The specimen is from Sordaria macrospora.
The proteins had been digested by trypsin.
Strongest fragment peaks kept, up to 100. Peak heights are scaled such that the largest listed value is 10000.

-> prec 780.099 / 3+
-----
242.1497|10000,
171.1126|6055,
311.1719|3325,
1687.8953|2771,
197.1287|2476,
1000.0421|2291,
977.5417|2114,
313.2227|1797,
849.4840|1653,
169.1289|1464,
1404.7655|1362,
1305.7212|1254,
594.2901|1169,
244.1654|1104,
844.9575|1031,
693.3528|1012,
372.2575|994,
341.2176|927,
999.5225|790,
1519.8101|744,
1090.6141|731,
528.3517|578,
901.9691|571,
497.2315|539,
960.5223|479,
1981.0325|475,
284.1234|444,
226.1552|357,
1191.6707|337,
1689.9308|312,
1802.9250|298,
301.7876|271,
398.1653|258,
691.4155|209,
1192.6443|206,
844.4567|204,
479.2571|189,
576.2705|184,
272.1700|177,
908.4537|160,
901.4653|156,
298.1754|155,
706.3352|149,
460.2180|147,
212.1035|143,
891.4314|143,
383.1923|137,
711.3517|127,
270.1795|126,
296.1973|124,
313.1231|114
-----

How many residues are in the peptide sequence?
Peptide length = 23 residues.

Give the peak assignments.
244.1654 [y2 +PK]; 372.2575 [y3 +K]; 528.3517 [y5 +GV]; 691.4155 [y6 +Y]; 849.4840 [y8 +GT]; 977.5417 [y9 +Q]; 1090.6141 [y10 +I]; 1191.6707 [y11 +T]; 1305.7212 [y12 +N]; 1404.7655 [y13 +V]; 1519.8101 [y14 +D]; 1687.8953 [y16 +PA]; 844.4567 [y16(2+)]; 901.4653 [y17(2+) +N]; 999.5225 [y19(2+) +PV]; 171.1126 [b2 +AV]; 242.1497 [b3 +A]; 341.2176 [b4 +V]; 226.1552 [y2-H2O]; 960.5223 [y9-NH3]; 1981.0325 [y19-NH3]; 313.2227 [a4]; 197.1287 [internal-VP]; 212.1035 [internal-NP]; 270.1795 [internal-VAV]; 284.1234 [internal-PAD]; 296.1973 [internal-VPV]; 311.1719 [internal-PVN]; 383.1923 [internal-PADV]; 398.1653 [internal-NPAD]; 479.2571 [internal-PVNPA]; 497.2315 [internal-PADVN]; 594.2901 [internal-PVNPAD]

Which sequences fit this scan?
1. AVAVPVNPADVNTIQGTYGVKPK	very high, 99%

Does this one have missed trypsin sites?
No, none.

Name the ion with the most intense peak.
For m/z 242.1497, the assignment is b3: the first 3 residues (AVA), charge 1+.

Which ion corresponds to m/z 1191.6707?
You are looking at y11 at m/z 1191.6707, which corresponds to the last 11 residues (TIQGTYGVKPK), charge 1+.

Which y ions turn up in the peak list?
y2, y3, y5, y6, y8, y9, y10, y11, y12, y13, y14, y16, y17 and y19.